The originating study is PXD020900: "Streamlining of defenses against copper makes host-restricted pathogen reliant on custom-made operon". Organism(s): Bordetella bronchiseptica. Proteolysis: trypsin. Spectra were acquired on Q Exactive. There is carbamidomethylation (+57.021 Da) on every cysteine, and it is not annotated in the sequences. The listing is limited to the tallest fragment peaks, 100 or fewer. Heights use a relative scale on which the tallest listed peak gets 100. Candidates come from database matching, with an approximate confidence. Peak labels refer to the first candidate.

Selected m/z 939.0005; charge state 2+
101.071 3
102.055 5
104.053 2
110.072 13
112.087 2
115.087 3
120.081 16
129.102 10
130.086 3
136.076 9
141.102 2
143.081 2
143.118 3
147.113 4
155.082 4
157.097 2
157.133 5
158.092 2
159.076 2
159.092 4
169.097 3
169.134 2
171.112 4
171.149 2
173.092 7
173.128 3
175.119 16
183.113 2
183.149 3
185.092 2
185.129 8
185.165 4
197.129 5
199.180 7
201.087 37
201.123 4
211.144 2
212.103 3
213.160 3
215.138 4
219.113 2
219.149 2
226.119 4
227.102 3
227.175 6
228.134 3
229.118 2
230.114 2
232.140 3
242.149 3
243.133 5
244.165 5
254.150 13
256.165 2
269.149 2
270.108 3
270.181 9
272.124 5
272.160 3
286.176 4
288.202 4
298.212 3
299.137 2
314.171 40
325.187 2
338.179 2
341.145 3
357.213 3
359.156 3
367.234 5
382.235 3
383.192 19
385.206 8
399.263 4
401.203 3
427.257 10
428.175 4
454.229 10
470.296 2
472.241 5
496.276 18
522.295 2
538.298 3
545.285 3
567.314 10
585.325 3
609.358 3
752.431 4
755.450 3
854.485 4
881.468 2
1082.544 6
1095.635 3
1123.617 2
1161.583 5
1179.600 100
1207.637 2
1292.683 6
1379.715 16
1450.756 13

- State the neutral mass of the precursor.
  The expression (m/z − 1.00728) × 2 evaluates to 1875.986 Da.

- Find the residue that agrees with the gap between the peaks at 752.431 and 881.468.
  Subtraction gives 129.037, which matches the residue mass of glutamate (E) (129.043).

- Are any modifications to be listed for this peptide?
  No, nothing to report.

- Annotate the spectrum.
  102.055	E immonium
112.087	R-NH3 immonium
136.076	Y immonium
157.097	int PS-CO
157.133	int IA-CO
158.092	y1-NH3
159.076	int AS
173.092	a2
173.128	int SI-CO
175.119	y1
183.113	int SI-H2O
183.149	int IP-CO
185.092	int PS
185.129	int IA
197.129	int TL-H2O
199.180	int II-CO
201.087	b2
201.123	int SI
211.144	int IP
215.138	int TL
227.175	int II
243.133	int EI
254.150	int IAS-H2O
272.160	int IAS
286.176	a3
298.212	int IIA
299.137	int PSN
314.171	b3
338.179	y2
385.206	int SIPS
427.257	b4
428.175	int PSNE
538.298	y4
567.314	b6-H2O
585.325	b6
752.431	y6
881.468	y7
1082.544	y9
1161.583	y10-H2O
1179.600	y10
1292.683	y11
1379.715	y12
1450.756	y13

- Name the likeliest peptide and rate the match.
    AEIIASIPSNETLSLYR - 0.99